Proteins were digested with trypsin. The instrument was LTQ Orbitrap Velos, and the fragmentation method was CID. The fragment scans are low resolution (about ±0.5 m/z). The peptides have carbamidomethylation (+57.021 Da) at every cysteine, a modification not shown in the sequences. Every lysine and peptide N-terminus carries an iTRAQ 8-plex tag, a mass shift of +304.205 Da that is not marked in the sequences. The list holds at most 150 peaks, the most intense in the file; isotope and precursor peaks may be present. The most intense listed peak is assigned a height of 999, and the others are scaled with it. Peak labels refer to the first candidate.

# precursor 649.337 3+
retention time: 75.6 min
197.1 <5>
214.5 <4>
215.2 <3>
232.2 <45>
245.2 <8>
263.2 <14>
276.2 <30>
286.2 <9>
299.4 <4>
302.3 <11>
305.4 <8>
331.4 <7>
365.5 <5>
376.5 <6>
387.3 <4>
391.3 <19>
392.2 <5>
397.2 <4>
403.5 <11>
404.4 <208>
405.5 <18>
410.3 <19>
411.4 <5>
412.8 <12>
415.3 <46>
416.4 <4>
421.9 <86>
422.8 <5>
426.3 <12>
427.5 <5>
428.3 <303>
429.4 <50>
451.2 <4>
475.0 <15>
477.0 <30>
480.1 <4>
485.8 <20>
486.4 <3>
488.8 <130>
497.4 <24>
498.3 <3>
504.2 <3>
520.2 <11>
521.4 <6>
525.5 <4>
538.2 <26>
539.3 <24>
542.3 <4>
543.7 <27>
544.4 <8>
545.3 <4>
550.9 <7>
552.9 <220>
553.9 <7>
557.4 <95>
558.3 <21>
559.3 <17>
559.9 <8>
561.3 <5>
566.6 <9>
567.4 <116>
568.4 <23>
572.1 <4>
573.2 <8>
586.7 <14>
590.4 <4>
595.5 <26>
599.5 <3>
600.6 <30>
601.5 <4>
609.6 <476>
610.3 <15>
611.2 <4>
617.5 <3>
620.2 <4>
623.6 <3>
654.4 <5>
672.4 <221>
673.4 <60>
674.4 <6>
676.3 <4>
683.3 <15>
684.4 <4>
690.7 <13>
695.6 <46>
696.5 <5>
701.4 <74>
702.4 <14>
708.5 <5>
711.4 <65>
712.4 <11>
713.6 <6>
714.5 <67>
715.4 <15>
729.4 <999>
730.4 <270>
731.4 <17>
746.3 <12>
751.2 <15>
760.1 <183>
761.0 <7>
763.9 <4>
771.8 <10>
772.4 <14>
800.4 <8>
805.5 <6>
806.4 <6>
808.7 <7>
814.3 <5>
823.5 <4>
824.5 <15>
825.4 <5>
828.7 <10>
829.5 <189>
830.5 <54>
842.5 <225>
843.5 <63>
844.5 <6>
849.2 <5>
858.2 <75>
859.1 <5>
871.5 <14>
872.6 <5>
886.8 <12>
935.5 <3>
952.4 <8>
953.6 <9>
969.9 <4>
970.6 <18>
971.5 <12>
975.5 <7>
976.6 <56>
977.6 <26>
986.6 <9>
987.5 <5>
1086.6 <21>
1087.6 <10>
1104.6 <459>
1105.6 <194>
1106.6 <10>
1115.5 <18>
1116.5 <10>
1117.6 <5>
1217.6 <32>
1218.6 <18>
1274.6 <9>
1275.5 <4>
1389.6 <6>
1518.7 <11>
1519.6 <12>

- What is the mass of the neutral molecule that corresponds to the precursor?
  The expression (m/z − 1.00728) × 3 evaluates to 1944.989 Da.

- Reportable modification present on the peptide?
  Negative.

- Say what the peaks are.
  232.2: y2, 404.4: b1, 405.5: b1 M+1, 415.3: b4++, 421.9: y8++, 428.3: y4, 429.4: y4 M+1, 477.0: y9-H2O++, 485.8: y9++, 488.8: b5++, 552.9: b6++, 557.4: y5, 558.3: y5 M+1, 567.4: b2, 568.4: b2 M+1, 600.6: b7-H2O++, 609.6: b7++, 672.4: y6, 673.4: y6 M+1, 695.6: b9++, 711.4: y7-H2O, 712.4: y7-H2O M+1, 714.5: b3, 715.4: b3 M+1, 729.4: y7, 730.4: y7 M+1, 760.1: b10++, 829.5: b4, 830.5: b4 M+1, 842.5: y8, 843.5: y8 M+1, 858.2: b12++, 976.6: b5, 977.6: b5 M+1, 1086.6: b6-H2O, 1087.6: b6-H2O M+1, 1104.6: b6, 1105.6: b6 M+1, 1217.6: b7, 1218.6: b7 M+1

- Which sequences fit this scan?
  VYFDFQIGDEPVGR [confident, 99%]

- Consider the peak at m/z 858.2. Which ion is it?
  Ion b12++ is the peak at m/z 858.2: the first 12 residues (VYFDFQIGDEPV), charge 2+.